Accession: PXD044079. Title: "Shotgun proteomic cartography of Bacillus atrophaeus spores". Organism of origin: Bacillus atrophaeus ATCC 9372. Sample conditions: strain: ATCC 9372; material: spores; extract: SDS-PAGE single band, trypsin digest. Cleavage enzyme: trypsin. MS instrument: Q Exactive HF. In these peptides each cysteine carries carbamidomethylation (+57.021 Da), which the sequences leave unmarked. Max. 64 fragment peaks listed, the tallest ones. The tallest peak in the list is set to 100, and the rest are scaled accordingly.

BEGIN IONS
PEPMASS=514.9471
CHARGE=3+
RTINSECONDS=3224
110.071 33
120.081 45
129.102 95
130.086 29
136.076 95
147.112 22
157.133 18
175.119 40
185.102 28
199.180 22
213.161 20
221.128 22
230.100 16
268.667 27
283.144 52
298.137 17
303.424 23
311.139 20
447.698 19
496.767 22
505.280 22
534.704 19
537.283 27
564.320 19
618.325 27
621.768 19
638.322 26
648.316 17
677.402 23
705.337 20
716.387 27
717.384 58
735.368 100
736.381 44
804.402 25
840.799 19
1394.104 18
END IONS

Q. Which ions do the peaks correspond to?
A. 175.12 -> y1 +R, 537.28 -> y4 +FSQ, 638.32 -> y5 +T, 735.37 -> y6 +P, 564.32 -> b5, 677.40 -> b6 +L, 110.07 -> imm. H, 120.08 -> imm. F

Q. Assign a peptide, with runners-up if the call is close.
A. KAHNILMPTFSQR
Est. probability: 99%

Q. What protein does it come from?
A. Bifunctional cytochrome P450/NADPH--P450 reductase (BATR1942_01195, A0ABN3Z921), residues 100 to 112.

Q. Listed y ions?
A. y1, y4, y5 and y6.